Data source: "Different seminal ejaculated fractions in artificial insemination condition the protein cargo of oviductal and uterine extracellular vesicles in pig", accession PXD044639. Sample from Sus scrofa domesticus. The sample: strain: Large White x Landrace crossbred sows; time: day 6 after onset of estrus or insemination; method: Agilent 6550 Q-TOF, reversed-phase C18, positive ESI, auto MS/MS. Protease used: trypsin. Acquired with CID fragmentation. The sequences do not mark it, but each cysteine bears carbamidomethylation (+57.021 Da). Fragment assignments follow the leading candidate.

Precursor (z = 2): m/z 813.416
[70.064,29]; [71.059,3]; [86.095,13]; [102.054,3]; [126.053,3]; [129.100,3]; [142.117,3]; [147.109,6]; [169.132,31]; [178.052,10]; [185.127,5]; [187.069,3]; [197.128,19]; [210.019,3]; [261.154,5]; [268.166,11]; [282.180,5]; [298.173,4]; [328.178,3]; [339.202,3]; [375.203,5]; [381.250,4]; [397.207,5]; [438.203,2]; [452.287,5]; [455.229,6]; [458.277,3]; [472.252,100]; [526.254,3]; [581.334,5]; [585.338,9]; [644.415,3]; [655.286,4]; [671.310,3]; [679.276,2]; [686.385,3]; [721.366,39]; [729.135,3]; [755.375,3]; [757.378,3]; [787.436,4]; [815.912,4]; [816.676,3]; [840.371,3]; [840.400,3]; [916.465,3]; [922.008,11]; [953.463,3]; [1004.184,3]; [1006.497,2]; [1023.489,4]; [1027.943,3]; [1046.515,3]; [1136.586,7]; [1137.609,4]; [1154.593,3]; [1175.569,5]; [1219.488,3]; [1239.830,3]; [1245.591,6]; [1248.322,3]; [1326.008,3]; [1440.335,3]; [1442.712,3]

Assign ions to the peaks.
y2 (261.154); y3 (375.203); y4 (472.252); y5 (585.338); y6 (686.385); y7 (787.436); y8 (916.465); y11 (1245.591); y13^2 (721.366); b2 (185.127); b3 (282.180); b4 (381.250); b5 (452.287); b6 (581.334); b11 (1154.593); y4-17 (455.229); b10-18 (1023.489); b11-18 (1136.586); internal PV-28 (169.132); internal PV (197.128); internal APV (268.166); internal APVA (339.202); internal PVAE (397.207); internal PVAEE (526.254); immonium P (70.064); immonium L/I (86.095)

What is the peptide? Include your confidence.
IAPVAEEETTIPNNK
P(correct): 0.99
Alternative assignments: n/a

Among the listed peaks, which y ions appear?
y2, y3, y4, y5, y6, y7, y8, y11 and y13.

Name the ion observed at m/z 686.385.
m/z 686.385 is identified as y6, representing the last 6 residues (TIPNNK), charge 1+.